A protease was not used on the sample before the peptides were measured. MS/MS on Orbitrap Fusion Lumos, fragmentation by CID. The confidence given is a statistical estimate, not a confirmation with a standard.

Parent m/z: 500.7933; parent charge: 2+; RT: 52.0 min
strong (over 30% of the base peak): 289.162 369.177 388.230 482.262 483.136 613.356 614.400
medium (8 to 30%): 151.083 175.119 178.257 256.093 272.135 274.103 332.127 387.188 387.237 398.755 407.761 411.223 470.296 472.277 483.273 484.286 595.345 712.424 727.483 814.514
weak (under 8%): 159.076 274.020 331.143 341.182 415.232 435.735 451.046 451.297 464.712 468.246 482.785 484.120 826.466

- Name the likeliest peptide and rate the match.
  DASLLIVNR - 0.99

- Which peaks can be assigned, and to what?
  159.076,a2
175.119,y1
256.093,b3-H2O
272.135,y2-NH3
274.103,b3
289.162,y2
369.177,b4-H2O
387.188,b4
388.230,y3
398.755,y7-H2O^2
407.761,y7^2
482.262,b5-H2O
484.286,y4-NH3
595.345,b6-H2O
613.356,b6
614.400,y5
712.424,b7
727.483,y6
814.514,y7
826.466,b8

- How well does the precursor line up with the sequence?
  The mass error is +0.8 ppm, as the calculated m/z is 500.7929.